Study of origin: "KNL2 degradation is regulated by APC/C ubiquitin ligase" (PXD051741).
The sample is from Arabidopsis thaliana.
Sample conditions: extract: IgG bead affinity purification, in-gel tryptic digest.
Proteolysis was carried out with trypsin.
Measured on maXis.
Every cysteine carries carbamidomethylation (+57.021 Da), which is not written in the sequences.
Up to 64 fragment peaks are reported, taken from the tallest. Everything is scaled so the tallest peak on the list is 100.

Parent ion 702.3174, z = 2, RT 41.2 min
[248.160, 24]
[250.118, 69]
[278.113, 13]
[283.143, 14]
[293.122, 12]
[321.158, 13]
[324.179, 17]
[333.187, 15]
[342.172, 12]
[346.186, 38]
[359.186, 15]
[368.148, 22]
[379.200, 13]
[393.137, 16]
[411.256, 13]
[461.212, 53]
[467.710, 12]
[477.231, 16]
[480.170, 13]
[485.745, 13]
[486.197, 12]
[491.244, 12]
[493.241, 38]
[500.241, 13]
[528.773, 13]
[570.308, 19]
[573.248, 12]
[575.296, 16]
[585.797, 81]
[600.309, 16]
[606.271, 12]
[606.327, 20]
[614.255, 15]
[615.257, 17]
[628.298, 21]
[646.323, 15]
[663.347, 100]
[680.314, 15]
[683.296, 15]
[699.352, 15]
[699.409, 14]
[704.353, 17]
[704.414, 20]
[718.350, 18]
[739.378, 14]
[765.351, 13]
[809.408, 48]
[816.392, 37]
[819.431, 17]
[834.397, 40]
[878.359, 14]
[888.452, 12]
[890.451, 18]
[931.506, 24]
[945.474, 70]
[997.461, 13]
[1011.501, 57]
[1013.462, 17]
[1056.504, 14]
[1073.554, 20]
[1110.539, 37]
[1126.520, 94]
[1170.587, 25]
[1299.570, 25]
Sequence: NYDSNFGLNMTK
Confidence: 99%
Runners-up: none found
Mods: none; Molecular formula: C60H90N16O21S; Calculated mass: 1402.6187 Da; Explained intensity: 30%; Backbone bonds with an ion: 8 of 11; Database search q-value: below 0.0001; Order not shown by the fragments: N1-Y2, N5-F6, T11-K12
Marked peaks:
y2 248.160
a2 250.118
b2 278.113
y3 379.200
b3 393.137
b4 480.170
y4 493.241
y5 606.327
y6-NH3 646.323
y6 663.347
y9 1011.501
y10 1126.520